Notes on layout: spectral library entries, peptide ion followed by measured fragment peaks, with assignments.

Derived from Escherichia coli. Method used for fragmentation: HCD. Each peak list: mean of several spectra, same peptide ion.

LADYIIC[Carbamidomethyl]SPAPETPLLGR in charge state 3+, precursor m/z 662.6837
  143.119: 17
  159.093: 100
  175.120: 32 = y1
  185.131: 17 = b2
  199.109: 23
  201.125: 21
  226.084: 29
  227.105: 29
  243.111: 17
  274.122: 17
  277.157: 16
  300.157: 21 = b3
  311.174: 21
  317.196: 19
  326.173: 37
  356.195: 17
  397.208: 20
  430.233: 41
  432.225: 14
  463.221: 23 = b4
  555.365: 69 = y5
  576.306: 24 = b5
  592.255: 53
  656.414: 37 = y6
  705.338: 48
  776.374: 66
  882.510: 96 = y8
  887.414: 21
  904.435: 35
  1050.602: 19 = y10
Reliability: 99%

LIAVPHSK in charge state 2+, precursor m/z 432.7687
  110.071: 12 = Imm-H
  120.081: 16
  129.102: 24 = y1-H2O
  130.086: 7 = y1-NH3
  136.076: 13
  143.117: 5 = internal AV-CO
  147.113: 9 = y1
  157.133: 3 = internal IA-CO
  158.092: 4
  166.061: 8
  171.113: 3 = internal AV
  175.119: 11
  185.128: 5 = internal IA
  199.180: 100 = a2
  207.123: 6 = internal PH-CO
  216.134: 2 = y2-H2O
  217.108: 2
  225.098: 3 = internal HS
  227.175: 26 = b2
  234.145: 10 = y2
  235.119: 42 = internal PH
  263.150: 1
  298.211: 10 = b3
  322.150: 6 = internal PHS
  340.160: 3
  353.193: 4 = y3-H2O
  371.202: 11 = y3
  377.229: 2
  381.187: 4
  405.223: 5 = internal AVPH
  450.245: 16 = y4-H2O
  468.256: 84 = y4
  492.255: 4
  567.324: 8 = y5
  620.349: 3 = y6-H2O
  638.361: 51 = y6
  751.444: 9 = y7
Reliability: 99%